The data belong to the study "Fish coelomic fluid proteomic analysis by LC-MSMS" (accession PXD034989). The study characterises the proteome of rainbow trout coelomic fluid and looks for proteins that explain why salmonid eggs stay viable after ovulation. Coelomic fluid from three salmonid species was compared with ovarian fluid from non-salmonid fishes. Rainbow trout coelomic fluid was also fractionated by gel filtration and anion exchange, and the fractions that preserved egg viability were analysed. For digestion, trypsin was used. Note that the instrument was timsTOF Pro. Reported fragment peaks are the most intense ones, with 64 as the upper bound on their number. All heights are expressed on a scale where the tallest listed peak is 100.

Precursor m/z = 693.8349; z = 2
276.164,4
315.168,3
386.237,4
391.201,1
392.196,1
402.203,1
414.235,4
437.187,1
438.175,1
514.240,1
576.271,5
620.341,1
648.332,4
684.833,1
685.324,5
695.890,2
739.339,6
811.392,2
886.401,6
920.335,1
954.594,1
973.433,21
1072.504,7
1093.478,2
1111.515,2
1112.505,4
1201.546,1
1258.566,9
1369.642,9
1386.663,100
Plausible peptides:
1) KGEVSFYNADTR (prob. 99%)
PTMs: none | Error: -1.7 ppm | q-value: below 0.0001 | Precursor neutral mass: 1385.655 Da | Order not fixed by the main ion series: N8-A9, T11-R12
Fragment annotation:
| m/z | ion |
|---|---|
| 276.164 | y2 |
| 315.168 | b3 |
| 386.237 | a4 |
| 391.201 | y3 |
| 414.235 | b4 |
| 576.271 | y5 |
| 620.341 | a6 |
| 648.332 | b6 |
| 684.833 | precursor-H2O^2+ |
| 685.324 | precursor-NH3^2+ |
| 739.339 | y6 |
| 811.392 | b7 |
| 886.401 | y7 |
| 973.433 | y8 |
| 1072.504 | y9 |
| 1093.478 | b10-H2O |
| 1111.515 | b10 |
| 1201.546 | y10 |
| 1258.566 | y11 |
| 1386.663 | precursor |